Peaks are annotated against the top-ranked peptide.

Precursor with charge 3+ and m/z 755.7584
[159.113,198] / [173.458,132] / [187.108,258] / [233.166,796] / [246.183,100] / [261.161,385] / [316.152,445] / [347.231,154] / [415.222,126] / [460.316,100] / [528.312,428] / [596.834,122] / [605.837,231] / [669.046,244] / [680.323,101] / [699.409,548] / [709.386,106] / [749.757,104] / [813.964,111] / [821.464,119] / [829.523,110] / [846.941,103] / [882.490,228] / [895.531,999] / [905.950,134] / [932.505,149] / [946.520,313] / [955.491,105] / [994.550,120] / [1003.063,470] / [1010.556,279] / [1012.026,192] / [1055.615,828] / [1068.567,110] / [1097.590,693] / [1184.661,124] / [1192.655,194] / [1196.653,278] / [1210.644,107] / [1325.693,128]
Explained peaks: 246.183 [y2+ +VK], 347.231 [y3+ +T], 460.316 [y4+ +L], 829.523 [y7+ +QQI], 1055.615 [y9+ +PE], 528.312 [y9++], 1184.661 [y10+ +E], 813.964 [y14++], 882.490 [y15++ +H], 946.520 [y17++ +GA], 1003.063 [y18++ +L], 669.046 [y18+++], 261.161 [b2+ +FI], 605.837 [b11++], 846.941 [b15++], 1010.556 [b18++ +ILT], 994.550 [y18-NH3++], 821.464 [b8-H2O+], 1192.655 [b11-H2O+], 596.834 [b11-H2O++], 233.166 [a2+], 749.757 [parent-H2O+++], 709.386 [int PEQQIL]
Best match: FILGAHSINKEPEQQILTVK (99%)
Elemental formula: C103H169N27O30; Calculated mass: 2264.2529 Da; Mass error: +0.2 ppm; Explained intensity: 55%; Bond coverage: 11 of 19; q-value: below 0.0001; Protein match: Granzyme A (Gzma, P11032); Neutral mass: 2264.253 Da
Another precursor seems to contribute: SVEVSDPVPAGDLVK [z=2] - 187.108 [b2+], 316.152 [b3+], 415.222 [b4+], 699.409 [y7+], 895.531 [y9+], 1097.590 [y11+], 1196.653 [y12+], 1325.693 [y13+]

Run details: Source species: Mus musculus. Sample conditions: material: placental extracellular vesicles; time: embryonic day 10.5; extract: size exclusion chromatography EVs, gel band. Protein cleavage by trypsin. Acquisition instrument: Orbitrap Fusion.